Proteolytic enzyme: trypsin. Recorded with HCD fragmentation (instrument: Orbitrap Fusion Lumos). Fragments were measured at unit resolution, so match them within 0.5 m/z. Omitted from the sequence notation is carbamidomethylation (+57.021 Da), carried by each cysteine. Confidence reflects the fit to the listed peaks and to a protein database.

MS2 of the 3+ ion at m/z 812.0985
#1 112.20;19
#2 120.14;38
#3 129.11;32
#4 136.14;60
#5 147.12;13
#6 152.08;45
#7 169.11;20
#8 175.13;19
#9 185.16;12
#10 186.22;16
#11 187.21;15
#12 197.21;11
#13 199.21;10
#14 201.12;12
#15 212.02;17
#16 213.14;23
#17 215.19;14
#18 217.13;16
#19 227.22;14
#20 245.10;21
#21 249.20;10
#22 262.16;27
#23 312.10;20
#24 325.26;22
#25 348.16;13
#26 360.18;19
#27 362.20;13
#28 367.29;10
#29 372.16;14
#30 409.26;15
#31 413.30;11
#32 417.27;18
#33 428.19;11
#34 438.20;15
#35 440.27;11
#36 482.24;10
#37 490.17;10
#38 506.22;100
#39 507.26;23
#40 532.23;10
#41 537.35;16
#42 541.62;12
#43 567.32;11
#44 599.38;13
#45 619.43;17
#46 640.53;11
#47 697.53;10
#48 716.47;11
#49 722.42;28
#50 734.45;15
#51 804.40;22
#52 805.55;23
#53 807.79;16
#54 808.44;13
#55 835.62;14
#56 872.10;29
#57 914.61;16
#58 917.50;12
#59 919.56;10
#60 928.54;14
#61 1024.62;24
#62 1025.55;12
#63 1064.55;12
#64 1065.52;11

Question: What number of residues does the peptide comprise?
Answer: It contains 22 residues.

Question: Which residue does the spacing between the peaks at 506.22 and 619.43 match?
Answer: Peak-to-peak difference 113.21; matches leucine or isoleucine (L/I), residue mass 113.08.

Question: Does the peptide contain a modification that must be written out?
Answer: No, nothing to report.

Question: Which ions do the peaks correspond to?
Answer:
- 120.14: Imm-F
- 129.11: y1-18
- 136.14: Imm-Y
- 147.12: y1
- 169.11: b2-17
- 186.22: b2
- 199.21: b4^2+
- 245.10: y2-17
- 262.16: y2
- 409.26: y3
- 506.22: y4
- 507.26: y4 13C
- 619.43: y5
- 640.53: b12-18^2+
- 722.42: b7
- 734.45: b14^2+
- 804.40: y7
- 835.62: b8 or b16-18^2+
- 919.56: b9-17
- 1024.62: y9
- 1025.55: y9 13C

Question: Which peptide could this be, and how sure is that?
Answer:
- GKPNIIVLTMDDLGYGQLPFDK - 99%

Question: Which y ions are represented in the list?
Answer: y1, y2, y3, y4, y5, y7 and y9.

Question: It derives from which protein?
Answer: Uncharacterized sulfatase YdeN (ydeN, P77318), residues 56 to 77.

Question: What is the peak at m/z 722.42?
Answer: m/z 722.42: b7, the first 7 residues (GKPNIIV), charge 1+.